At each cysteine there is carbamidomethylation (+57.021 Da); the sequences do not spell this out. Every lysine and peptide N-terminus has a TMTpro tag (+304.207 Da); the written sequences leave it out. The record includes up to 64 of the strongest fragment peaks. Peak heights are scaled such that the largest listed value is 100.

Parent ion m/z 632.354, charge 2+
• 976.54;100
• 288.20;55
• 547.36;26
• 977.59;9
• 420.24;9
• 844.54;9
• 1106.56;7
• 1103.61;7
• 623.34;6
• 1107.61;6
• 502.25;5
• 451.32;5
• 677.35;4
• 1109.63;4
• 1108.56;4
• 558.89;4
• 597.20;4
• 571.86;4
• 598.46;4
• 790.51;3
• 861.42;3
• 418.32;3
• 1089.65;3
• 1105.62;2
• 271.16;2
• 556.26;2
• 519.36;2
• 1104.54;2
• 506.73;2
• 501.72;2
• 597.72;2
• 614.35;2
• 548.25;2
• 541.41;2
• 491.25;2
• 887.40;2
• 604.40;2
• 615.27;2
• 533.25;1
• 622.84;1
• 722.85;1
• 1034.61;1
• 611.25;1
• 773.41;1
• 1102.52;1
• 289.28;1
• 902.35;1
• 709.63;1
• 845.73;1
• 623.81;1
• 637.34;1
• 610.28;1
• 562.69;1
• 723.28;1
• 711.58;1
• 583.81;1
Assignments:
y2 +LR: 288.20
y7: 844.54
b1 +D: 420.24
b3 +AW: 677.35
b4 +I: 790.51
b5 +A: 861.42
b6 +D: 976.54
b7 +L: 1089.65
y2-NH3: 271.16
precursor-H2O²⁺: 623.34
y7+i: 845.73
b6+i: 977.59
Likeliest peptide: DAWIADLR
Confidence: 99%
Mods: only the fixed ones
Elemental formula: C51[13C]7H91N13[15N]2O16
Explained intensity: 61%
Bond coverage: 6 of 7
Protein: Bifunctional F420 biosynthesis protein FbiB (fbiB, A0A291Q8U7)
Location: 300-307
Stretches of unproven order: A2-W3

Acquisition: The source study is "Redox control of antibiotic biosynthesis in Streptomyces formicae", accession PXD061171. The analysed material came from Streptomyces formicae. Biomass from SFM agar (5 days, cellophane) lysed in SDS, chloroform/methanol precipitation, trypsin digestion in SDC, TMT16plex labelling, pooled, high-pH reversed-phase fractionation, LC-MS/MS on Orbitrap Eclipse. Sample details: material: whole-cell biomass; medium: SFM agar; time: 5 days growth. For digestion, trypsin was used. Spectra from Orbitrap Eclipse, fragmentation method CID. Fragment masses are of low resolution, good to about 0.5 m/z.